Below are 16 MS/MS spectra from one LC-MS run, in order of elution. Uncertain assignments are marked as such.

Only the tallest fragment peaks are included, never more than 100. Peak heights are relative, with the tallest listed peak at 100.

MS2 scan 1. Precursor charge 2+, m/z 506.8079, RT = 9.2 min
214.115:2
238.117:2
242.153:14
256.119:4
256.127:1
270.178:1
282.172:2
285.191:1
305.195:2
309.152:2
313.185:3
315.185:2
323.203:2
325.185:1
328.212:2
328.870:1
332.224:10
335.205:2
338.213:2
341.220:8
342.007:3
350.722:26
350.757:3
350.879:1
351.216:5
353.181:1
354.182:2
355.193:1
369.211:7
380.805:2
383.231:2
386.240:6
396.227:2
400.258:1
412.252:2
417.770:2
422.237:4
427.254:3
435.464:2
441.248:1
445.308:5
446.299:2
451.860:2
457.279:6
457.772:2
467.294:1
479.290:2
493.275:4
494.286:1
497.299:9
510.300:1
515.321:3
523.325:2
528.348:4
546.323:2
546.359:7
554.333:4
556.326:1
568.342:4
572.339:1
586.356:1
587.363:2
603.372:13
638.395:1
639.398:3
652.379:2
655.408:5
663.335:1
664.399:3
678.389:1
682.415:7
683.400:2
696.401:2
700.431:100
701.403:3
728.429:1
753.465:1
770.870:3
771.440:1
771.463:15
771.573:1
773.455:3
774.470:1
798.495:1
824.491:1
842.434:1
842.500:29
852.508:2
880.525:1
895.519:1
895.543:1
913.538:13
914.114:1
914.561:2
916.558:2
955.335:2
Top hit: VAAAPGTLK[+57.0215]K
Estimated probability: 70%
Close rivals: VAAAPGTLKK[+57.0215] (prob. 5%)
Labelled peaks (top candidate):
* 700.431 = y6
* 842.500 = y8
* 350.722 = y6²⁺
* 771.463 = y7
* 242.153 = b3
* 603.372 = y5
* 913.538 = y9
* 332.224 = y2
* 546.359 = y4
* 682.415 = y6-H2O
* 369.211 = internal-PGTL
* 386.240 = y7²⁺
* 457.279 = y9²⁺
* 445.308 = y3
* 528.348 = y4-H2O
* 313.185 = b4
* 238.117 = internal-PGT-H2O
* 683.400 = y6-NH3
* 753.465 = y7-H2O
* 285.191 = a4
* 824.491 = y8-H2O
* 256.127 = internal-PGT
* 586.356 = y5-NH3
* 895.543 = y9-H2O

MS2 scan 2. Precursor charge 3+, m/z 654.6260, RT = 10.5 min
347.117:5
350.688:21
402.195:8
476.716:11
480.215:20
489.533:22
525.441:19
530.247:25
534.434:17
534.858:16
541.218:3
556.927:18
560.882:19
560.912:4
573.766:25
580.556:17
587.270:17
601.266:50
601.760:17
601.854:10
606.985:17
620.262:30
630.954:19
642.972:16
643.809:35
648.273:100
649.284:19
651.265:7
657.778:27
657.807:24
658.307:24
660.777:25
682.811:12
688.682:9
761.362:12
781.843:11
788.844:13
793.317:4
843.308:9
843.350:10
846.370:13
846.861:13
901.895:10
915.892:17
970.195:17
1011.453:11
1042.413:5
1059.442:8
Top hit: AAQENKH[+57.0215]DSYIPC[+57.0215]SER
Estimated probability: 35%
Labelled peaks:
* 648.273 = y5
* 601.266 = b10²⁺
* 660.777 = y10²⁺
* 657.807 = b11²⁺
* 658.307 = b11²⁺ 13C
* 649.284 = b11-NH3²⁺
* 846.370 = y13²⁺
* 761.362 = y6
* 1011.453 = y8
* 781.843 = y12²⁺
* 901.895 = y14-NH3²⁺

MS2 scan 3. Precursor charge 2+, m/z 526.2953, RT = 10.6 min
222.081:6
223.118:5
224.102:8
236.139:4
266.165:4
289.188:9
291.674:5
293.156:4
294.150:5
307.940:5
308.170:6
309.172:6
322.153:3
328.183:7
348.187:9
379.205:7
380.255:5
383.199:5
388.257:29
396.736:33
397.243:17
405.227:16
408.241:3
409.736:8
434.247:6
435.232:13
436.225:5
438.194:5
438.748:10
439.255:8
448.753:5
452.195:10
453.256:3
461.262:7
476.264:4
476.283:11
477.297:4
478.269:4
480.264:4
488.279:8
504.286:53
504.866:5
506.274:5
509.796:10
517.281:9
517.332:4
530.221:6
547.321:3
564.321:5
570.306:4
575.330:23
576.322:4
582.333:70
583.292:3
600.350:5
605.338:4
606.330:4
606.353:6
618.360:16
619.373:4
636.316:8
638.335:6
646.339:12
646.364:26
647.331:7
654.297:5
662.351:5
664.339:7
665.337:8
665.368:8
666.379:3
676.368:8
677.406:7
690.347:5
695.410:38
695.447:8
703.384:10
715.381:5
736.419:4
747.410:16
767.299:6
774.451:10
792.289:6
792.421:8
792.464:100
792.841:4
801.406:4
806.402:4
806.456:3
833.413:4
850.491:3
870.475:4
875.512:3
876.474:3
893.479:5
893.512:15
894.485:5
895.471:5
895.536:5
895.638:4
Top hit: GTTPLH[+57.0215]VAAK
Estimated probability: 90%
Calculated mass: 1050.5822 Da
Order taken from the database: G1-T2, A8-K10
Labelled peaks:
* 792.464 = y7
* 582.333 = y5
* 695.410 = y6
* 396.736 = y7²⁺
* 388.257 = y4
* 646.364 = internal-PLH[+57.0215]VAA
* 575.330 = internal-PLH[+57.0215]VA
* 893.512 = y8
* 646.339 = b6-H2O
* 438.748 = y8-NH3²⁺
* 289.188 = y3
* 517.281 = parent-H2O²⁺
* 664.339 = b6
* 291.674 = y5²⁺
* 506.274 = internal-TPLH[+57.0215]
* 436.225 = internal-H[+57.0215]VAA
* 876.474 = y8-NH3
* 875.512 = y8-H2O

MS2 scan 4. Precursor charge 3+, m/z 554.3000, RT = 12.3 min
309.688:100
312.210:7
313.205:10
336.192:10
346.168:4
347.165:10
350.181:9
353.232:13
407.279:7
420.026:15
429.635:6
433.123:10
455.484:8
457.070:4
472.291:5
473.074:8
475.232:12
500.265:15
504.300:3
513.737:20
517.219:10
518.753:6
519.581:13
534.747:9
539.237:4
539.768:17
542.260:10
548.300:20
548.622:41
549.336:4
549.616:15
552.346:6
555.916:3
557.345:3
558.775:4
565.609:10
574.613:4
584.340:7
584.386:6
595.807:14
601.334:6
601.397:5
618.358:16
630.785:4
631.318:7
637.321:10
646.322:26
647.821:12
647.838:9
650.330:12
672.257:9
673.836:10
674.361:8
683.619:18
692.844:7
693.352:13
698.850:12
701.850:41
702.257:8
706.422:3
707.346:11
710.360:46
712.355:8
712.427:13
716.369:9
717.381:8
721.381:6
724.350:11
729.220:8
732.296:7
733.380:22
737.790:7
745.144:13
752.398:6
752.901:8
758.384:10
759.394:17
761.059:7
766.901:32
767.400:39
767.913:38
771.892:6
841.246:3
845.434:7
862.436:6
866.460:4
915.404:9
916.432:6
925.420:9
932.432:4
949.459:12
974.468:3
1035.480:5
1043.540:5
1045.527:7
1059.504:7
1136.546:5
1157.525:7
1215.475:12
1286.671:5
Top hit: KLQTLQSEN[+0.9840]SSLRR
Estimated probability: 99%
Calculated mass: 1659.8904 Da
Order taken from the database: E8-N9, S10-R14
Labelled peaks:
* 309.688 = y5²⁺
* 710.360 = y12²⁺
* 701.850 = y12-NH3²⁺
* 548.622 = parent-NH3³⁺
* 767.400 = y13²⁺ 13C
* 766.901 = y13²⁺
* 646.322 = y11²⁺
* 548.300 = parent-H2O³⁺
* 618.358 = y5
* 595.807 = y10²⁺
* 712.427 = b6
* 475.232 = y8²⁺
* 949.459 = y8
* 637.321 = y11-H2O²⁺
* 758.384 = y13-NH3²⁺
* 716.369 = y6-NH3
* 1059.504 = y9-H2O
* 601.334 = y5-NH3
* 584.386 = b5
* 862.436 = y7
* 1043.540 = b9
* 932.432 = y8-NH3

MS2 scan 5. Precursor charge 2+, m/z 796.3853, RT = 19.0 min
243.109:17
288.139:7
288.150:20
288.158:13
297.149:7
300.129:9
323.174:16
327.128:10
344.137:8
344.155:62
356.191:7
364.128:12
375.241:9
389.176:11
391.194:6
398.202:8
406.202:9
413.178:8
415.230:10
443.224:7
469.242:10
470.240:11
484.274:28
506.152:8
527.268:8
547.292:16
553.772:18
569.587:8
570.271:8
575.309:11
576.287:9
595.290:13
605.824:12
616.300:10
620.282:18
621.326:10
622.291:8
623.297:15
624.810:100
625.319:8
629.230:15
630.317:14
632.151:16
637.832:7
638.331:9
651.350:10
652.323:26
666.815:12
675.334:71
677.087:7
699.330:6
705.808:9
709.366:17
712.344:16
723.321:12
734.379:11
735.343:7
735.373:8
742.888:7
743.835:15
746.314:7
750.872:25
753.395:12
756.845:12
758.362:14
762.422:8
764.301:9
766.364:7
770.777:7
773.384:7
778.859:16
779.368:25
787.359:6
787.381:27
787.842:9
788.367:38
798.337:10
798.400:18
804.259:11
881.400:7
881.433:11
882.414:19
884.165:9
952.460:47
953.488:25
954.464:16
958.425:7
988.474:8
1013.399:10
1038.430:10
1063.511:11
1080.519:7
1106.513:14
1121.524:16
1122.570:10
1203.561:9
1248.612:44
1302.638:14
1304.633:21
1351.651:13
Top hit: [+57.0215]-GQTPAQAETNYLNK
Estimated probability: 70%
Labelled peaks:
* 624.810 = y11²⁺
* 675.334 = y12²⁺
* 344.155 = b3
* 952.460 = y8
* 1248.612 = y11
* 787.381 = parent-H2O²⁺
* 243.109 = b2
* 666.815 = y12-NH3²⁺
* 1063.511 = y9-NH3
* 881.433 = y7
* 734.379 = y6-H2O
* 651.350 = y5
* 616.300 = y11-NH3²⁺
* 1038.430 = b10-NH3
* 327.128 = b3-NH3
* 576.287 = y10²⁺
* 735.373 = y6-NH3
* 398.202 = internal-QTPA
* 622.291 = b6-H2O
* 1080.519 = y9
* 391.194 = internal-NYL

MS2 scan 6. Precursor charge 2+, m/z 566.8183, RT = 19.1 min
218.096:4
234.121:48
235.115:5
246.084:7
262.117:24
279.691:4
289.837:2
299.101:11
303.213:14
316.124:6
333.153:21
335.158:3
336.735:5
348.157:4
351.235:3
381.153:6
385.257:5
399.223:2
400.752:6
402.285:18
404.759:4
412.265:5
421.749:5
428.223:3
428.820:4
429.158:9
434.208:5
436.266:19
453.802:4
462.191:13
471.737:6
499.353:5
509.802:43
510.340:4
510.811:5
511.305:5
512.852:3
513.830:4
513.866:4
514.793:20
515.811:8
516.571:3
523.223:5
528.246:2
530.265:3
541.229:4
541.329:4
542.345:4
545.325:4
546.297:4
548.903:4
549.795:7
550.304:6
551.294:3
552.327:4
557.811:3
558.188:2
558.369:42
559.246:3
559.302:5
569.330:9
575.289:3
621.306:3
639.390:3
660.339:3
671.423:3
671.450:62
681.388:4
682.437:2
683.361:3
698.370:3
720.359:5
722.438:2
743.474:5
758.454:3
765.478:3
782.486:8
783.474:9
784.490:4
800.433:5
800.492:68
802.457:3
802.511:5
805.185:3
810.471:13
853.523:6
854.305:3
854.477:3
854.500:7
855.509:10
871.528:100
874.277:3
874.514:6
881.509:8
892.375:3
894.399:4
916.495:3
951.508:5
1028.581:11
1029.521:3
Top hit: NFAELK[+27.9949]VKR
Estimated probability: 90%
Calculated mass: 1131.6400 Da
Order taken from the database: K8-R9
Labelled peaks:
* 871.528 = y7
* 800.492 = y6
* 671.450 = y5
* 234.121 = a2
* 509.802 = y8²⁺
* 558.369 = y4
* 262.117 = b2
* 333.153 = b3
* 436.266 = y7²⁺
* 402.285 = y3
* 303.213 = y2
* 462.191 = b4
* 783.474 = y6-NH3
* 782.486 = y6-H2O
* 854.500 = y7-NH3
* 316.124 = b3-NH3
* 400.752 = y6²⁺
* 853.523 = y7-H2O
* 385.257 = y3-NH3
* 279.691 = y4²⁺
* 557.811 = parent-H2O²⁺
* 575.289 = b5
* 399.223 = internal-ELK[+27.9949]

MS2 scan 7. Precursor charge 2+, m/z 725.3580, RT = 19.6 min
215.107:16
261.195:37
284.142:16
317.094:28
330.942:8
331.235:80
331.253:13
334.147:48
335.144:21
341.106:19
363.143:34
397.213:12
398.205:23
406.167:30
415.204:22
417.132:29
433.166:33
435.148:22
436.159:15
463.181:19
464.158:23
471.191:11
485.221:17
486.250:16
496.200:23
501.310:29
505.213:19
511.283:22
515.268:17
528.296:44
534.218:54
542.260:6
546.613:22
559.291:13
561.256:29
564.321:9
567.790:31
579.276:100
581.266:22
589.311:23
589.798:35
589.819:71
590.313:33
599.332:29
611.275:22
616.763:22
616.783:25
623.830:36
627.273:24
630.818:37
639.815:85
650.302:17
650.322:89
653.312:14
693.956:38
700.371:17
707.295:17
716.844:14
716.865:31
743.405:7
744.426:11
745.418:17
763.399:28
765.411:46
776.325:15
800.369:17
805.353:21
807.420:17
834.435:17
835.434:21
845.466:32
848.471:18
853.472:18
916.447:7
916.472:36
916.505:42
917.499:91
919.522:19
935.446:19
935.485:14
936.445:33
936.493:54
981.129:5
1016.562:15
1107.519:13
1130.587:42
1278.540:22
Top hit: TAM[+15.9949]DVATGQEVAIK
Estimated probability: 75%
Labelled peaks:
* 331.235 = y3
* 534.218 = b5
* 916.505 = y9
* 1130.587 = y11
* 630.818 = y12-NH3²⁺
* 845.466 = y8
* 435.148 = b4
* 716.844 = parent-NH3²⁺
* 744.426 = y7

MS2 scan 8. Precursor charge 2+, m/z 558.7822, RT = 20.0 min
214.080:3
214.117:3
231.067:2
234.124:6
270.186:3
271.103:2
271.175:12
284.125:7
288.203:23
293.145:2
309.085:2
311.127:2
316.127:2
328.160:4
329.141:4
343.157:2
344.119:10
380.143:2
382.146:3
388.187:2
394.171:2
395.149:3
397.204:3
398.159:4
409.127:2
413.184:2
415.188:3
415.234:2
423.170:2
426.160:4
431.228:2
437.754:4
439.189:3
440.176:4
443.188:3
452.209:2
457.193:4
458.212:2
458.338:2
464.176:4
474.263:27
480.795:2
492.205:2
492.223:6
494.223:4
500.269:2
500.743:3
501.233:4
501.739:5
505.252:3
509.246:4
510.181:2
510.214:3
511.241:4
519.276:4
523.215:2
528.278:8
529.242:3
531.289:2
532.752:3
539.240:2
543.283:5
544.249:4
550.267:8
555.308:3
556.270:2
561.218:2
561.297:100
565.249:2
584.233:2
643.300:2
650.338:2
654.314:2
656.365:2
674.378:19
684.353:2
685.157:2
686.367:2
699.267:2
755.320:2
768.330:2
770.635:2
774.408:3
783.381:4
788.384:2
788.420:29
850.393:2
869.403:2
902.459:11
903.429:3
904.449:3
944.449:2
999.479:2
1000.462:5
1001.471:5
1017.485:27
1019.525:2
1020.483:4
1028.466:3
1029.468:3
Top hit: VN[+0.9840]NNLSGELR
Estimated probability: 90%
Close rivals: VNN[+0.9840]NLSGELR (prob. 10%)
Calculated mass: 1115.5571 Da
Order taken from the database: G7-E8, L9-R10
Labelled peaks (top candidate):
* 561.297 = y5
* 788.420 = y7
* 474.263 = y4
* 1017.485 = y9
* 288.203 = y2
* 674.378 = y6
* 271.175 = y2-NH3
* 902.459 = y8
* 344.119 = internal-N[+0.9840]NN
* 550.267 = parent-NH3²⁺
* 528.278 = a5
* 1001.471 = y9-NH3 13C
* 1000.462 = y9-NH3
* 543.283 = y5-H2O
* 509.246 = y9²⁺
* 329.141 = b3
* 426.160 = b4-NH3
* 443.188 = b4
* 415.188 = a4
* 500.743 = y9-NH3²⁺
* 999.479 = y9-H2O
* 556.270 = b5
* 656.365 = y6-H2O
* 311.127 = b3-H2O
* 539.240 = b5-NH3
* 643.300 = b6

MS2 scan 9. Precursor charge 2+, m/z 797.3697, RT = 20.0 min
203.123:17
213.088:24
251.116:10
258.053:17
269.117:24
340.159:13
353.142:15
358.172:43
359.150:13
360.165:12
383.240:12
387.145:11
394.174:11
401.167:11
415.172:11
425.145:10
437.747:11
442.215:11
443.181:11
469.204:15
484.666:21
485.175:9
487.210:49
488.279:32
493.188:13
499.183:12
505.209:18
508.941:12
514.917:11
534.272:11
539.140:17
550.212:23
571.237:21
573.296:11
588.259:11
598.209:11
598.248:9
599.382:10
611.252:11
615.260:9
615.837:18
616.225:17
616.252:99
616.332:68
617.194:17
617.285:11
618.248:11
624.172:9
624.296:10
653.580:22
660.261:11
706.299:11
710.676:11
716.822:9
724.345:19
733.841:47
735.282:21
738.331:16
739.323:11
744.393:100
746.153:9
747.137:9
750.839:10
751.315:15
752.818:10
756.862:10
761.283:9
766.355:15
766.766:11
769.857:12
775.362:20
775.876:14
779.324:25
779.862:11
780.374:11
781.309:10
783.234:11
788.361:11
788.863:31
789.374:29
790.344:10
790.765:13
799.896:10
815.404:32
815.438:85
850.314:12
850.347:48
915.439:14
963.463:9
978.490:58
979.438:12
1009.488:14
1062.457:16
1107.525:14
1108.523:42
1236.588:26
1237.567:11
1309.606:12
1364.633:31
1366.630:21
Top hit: [+57.0215]-ATGAEEYAQQDVVR
Estimated probability: 75%
Labelled peaks:
* 744.393 = y6
* 616.252 = b6
* 815.438 = y7
* 616.332 = y5
* 978.490 = y8
* 487.210 = b5
* 850.347 = b8
* 358.172 = b4
* 488.279 = y4
* 1364.633 = y12
* 788.863 = parent-NH3²⁺
* 1236.588 = y10
* 779.324 = b7
* 269.117 = b3-H2O
* 724.345 = y13-H2O²⁺
* 469.204 = b5-H2O
* 751.315 = a7
* 1107.525 = y9
* 340.159 = b4-H2O
* 493.188 = internal-AEEY
* 387.145 = internal-GAEE
* 588.259 = a6
* 443.181 = internal-AQQD
* 788.361 = parent-H2O²⁺
* 598.248 = b6-H2O

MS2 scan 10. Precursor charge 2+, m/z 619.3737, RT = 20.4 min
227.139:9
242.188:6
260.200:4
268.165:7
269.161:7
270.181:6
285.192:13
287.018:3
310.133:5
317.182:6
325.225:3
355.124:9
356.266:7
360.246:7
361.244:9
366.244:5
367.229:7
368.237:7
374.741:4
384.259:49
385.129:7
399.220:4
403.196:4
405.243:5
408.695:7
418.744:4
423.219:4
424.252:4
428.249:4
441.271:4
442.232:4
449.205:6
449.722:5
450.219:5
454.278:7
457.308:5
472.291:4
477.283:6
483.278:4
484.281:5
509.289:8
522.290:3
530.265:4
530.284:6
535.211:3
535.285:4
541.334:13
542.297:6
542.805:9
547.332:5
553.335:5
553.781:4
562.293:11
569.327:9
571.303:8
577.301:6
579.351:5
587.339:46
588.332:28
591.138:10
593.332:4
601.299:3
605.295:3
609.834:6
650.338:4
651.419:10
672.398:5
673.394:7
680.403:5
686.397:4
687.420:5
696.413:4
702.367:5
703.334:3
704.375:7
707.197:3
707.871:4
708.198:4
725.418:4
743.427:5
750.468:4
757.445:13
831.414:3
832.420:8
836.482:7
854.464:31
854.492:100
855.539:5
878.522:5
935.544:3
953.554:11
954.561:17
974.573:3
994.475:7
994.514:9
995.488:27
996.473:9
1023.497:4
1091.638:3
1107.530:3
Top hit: K[+27.9949]KVPAVPETLK
Estimated probability: 85%
Calculated mass: 1236.7442 Da
Order taken from the database: none
Labelled peaks:
* 854.492 = y8
* 384.259 = b3
* 587.339 = y5
* 757.445 = y7
* 285.192 = b2
* 541.334 = y10²⁺
* 953.554 = y9
* 651.419 = b6
* 361.244 = y3
* 569.327 = y5-H2O
* 356.266 = a3
* 367.229 = b3-NH3
* 836.482 = y8-H2O
* 268.165 = b2-NH3
* 477.283 = y9²⁺
* 366.244 = b3-H2O
* 418.744 = y8-H2O²⁺
* 374.741 = b7²⁺
* 260.200 = y2
* 686.397 = y6
* 325.225 = internal-KVP
* 1091.638 = b10
* 935.544 = y9-H2O

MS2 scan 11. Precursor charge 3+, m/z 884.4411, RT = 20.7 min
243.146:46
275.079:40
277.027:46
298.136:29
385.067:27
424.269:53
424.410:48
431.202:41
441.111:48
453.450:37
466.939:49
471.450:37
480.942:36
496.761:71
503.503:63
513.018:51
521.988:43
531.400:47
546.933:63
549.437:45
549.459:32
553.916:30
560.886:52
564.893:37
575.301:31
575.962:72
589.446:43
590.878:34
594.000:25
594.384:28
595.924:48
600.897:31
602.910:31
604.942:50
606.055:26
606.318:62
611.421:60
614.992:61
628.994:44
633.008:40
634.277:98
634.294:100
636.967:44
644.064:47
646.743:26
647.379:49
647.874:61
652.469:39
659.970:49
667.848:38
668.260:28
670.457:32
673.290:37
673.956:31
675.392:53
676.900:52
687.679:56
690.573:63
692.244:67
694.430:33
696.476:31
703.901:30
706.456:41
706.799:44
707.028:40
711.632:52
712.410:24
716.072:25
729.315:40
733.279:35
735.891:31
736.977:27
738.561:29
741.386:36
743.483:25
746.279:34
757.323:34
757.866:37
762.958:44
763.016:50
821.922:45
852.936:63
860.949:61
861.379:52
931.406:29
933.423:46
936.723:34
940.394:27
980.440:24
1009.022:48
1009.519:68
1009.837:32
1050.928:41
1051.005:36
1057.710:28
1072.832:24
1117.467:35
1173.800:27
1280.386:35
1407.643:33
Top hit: not identified

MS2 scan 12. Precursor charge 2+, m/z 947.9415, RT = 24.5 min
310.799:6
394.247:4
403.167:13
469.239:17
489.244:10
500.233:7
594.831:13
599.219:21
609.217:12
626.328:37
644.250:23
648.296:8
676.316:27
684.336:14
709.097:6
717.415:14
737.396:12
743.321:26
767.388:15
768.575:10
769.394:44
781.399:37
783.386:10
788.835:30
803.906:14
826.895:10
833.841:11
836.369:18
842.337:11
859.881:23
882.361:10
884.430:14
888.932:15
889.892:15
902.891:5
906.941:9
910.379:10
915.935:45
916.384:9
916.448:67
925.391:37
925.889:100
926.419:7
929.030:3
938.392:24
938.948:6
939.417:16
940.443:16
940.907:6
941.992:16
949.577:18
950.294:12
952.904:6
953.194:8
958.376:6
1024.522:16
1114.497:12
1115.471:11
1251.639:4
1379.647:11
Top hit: unassigned

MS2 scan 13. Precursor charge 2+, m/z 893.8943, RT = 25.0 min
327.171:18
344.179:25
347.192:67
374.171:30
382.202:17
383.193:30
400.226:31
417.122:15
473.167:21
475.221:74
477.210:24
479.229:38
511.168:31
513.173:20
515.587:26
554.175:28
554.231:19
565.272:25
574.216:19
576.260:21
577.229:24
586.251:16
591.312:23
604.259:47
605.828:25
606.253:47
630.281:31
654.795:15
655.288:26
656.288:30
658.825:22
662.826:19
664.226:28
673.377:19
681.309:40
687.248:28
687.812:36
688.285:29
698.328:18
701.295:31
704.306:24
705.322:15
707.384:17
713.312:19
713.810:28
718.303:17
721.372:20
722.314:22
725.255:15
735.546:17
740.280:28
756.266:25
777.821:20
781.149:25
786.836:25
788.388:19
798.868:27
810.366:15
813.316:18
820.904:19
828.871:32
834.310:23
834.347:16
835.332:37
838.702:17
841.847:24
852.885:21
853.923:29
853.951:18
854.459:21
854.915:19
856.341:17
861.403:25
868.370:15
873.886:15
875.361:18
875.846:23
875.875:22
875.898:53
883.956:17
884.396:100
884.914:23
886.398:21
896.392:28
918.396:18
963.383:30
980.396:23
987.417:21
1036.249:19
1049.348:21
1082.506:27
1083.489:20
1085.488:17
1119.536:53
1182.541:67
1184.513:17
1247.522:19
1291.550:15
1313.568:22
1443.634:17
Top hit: LTEMETM[+15.9949]QSQLMAEK selected as M+1
Estimated probability: 75%
Close rivals: LTEMETM[+15.9949]QSQ[+0.9840]LMAEK (prob. 5%)
Labelled peaks (top candidate):
* 884.396 = parent-H2O²⁺
* 475.221 = b4
* 347.192 = y3
* 1182.541 = y10
* 604.259 = b5
* 963.383 = b8-NH3
* 656.288 = y11²⁺
* 713.810 = y12-NH3²⁺ 13C
* 344.179 = b3
* 861.403 = parent-CH4SO²⁺
* 591.312 = y5
* 980.396 = b8
* 576.260 = a5
* 777.821 = y13-NH3²⁺
* 713.312 = y12-NH3²⁺
* 788.388 = y7-H2O
* 586.251 = b5-H2O
* 1291.550 = b11-NH3

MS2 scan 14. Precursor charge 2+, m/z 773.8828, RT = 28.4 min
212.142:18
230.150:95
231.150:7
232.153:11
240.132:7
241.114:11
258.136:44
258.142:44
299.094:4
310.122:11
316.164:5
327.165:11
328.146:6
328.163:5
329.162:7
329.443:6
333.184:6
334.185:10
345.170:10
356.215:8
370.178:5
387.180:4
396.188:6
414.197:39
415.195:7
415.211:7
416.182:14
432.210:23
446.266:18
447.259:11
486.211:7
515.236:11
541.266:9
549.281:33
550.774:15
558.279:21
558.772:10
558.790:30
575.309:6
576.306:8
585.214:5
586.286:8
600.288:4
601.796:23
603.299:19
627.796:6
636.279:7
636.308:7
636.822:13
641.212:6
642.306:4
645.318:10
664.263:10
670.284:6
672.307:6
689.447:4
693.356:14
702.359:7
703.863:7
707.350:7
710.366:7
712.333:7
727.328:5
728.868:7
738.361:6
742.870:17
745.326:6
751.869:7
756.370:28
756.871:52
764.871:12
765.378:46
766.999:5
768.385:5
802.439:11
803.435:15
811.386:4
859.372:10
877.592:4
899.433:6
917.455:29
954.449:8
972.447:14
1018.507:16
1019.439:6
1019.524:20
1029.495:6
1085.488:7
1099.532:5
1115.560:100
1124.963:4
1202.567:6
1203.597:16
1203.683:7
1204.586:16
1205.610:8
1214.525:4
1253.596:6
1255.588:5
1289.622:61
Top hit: [+57.0215]-SLSSPTDNLELSAR
Estimated probability: 60%
Labelled peaks:
* 1115.560 = y10
* 230.150 = a2
* 1289.622 = y12
* 765.378 = parent-NH3²⁺
* 258.142 = b2
* 414.197 = b4-H2O
* 549.281 = y10-H2O²⁺
* 917.455 = y8
* 432.210 = b4
* 601.796 = y11²⁺
* 558.279 = y10²⁺
* 446.266 = y4
* 1018.507 = y9
* 972.447 = b9
* 764.871 = parent-H2O²⁺
* 327.165 = b3-H2O
* 802.439 = y7
* 645.318 = y12²⁺
* 859.372 = b8
* 345.170 = b3
* 954.449 = b9-H2O
* 356.215 = internal-LEL
* 636.308 = y12-H2O²⁺
* 240.132 = b2-H2O
* 899.433 = y8-H2O
* 333.184 = y3
* 575.309 = y5
* 745.326 = b7
* 316.164 = y3-NH3
* 727.328 = b7-H2O

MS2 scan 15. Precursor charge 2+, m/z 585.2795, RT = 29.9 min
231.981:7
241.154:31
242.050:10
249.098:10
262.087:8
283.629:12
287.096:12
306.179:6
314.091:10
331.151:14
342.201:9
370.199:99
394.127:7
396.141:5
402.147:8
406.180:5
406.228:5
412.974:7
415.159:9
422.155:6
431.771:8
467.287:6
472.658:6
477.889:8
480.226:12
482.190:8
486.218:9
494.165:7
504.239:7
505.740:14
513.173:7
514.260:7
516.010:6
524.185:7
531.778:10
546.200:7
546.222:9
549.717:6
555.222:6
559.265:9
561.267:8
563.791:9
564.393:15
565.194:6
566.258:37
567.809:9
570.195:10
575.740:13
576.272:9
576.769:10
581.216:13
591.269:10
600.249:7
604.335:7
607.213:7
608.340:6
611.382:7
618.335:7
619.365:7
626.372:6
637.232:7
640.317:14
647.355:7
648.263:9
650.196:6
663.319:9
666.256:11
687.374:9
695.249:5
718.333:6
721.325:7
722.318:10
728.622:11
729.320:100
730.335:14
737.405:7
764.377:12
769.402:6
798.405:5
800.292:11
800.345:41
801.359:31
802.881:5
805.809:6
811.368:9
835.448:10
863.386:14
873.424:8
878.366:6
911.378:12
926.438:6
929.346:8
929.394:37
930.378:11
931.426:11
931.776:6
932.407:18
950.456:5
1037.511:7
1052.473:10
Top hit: [+27.9949]-VIEAYC[+57.0215]TSAK
Estimated probability: 85%
Calculated mass: 1168.5434 Da
Order taken from the database: V1-I2, T7-K10
Labelled peaks:
* 729.320 = y6
* 370.199 = b3
* 800.345 = y7
* 929.394 = y8
* 566.258 = y5
* 241.154 = b2
* 283.629 = y5²⁺
* 911.378 = y8-H2O
* 576.769 = parent-NH3²⁺
* 342.201 = a3
* 576.272 = parent-H2O²⁺
* 406.228 = y4

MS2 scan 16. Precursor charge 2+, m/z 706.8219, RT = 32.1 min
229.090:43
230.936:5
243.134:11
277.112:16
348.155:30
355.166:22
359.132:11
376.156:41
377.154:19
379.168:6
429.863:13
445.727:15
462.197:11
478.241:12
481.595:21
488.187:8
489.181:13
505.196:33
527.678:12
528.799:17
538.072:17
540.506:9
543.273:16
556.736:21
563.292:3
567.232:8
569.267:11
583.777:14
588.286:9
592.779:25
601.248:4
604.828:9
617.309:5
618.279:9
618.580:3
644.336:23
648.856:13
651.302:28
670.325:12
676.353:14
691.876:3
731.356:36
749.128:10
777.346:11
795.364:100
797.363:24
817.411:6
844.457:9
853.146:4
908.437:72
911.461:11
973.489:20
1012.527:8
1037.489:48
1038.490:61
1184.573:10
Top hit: [+43.0058]-NAFEISGSM[+15.9949]IER
Estimated probability: 35%
Labelled peaks:
* 795.364 = y7
* 908.437 = y8
* 1038.490 = y9 13C
* 1037.489 = y9
* 229.090 = b2
* 376.156 = b3
* 731.356 = y7-CH4SO
* 505.196 = b4
* 348.155 = a3
* 651.302 = y5
* 592.779 = y10²⁺
* 973.489 = y9-CH4SO
* 277.112 = internal-FE
* 445.727 = y8-H2O²⁺
* 583.777 = y10-H2O²⁺
* 777.346 = y7-H2O
* 359.132 = b3-NH3
* 618.279 = b5
* 601.248 = b5-NH3

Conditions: Organism of origin: Rattus norvegicus. Sample details: material: primary oligodendrocyte culture cells; treatment: anti-PAK1 immunoprecipitation; time: 4 days in vitro; extract: PAK1 immunoprecipitate, in-gel trypsin digest. Proteins were proteolysed with trypsin. Measurements were performed with timsTOF Pro as the instrument.